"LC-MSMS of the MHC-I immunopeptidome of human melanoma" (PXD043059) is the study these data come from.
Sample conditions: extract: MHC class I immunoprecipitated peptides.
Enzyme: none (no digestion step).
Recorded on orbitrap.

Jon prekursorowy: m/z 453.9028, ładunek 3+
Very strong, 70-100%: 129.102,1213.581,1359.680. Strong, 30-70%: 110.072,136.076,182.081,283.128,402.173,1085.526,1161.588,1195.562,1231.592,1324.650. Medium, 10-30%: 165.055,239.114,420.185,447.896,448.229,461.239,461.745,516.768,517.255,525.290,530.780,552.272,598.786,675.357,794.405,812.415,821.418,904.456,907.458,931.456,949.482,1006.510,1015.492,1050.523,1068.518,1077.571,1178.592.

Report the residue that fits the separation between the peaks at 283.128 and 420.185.
The match is histidine (H): gap 137.057, residue mass 137.059.

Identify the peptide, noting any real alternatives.
1. KQFDRKHHTY (confidence 0.99)

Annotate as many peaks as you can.
H immonium 110.07 | Y immonium 136.08 | y_1 182.08 | internal HT 239.11 | y_2 283.13 | y_3-H2O 402.17 | y_3 420.19 | precursor-H2O+++ 447.90 | precursor-NH3+++ 448.23 | b_8-NH3++ 530.78 | y_8++ 552.27 | b_5 675.36 | b_8 1077.57 | y_8-H2O 1085.53 | b_9-NH3 1161.59 | y_9-H2O 1213.58 | y_9 1231.59

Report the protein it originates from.
Melanoma-associated antigen F1 (MAGEF1, Q9HAY2), residues 134 to 143.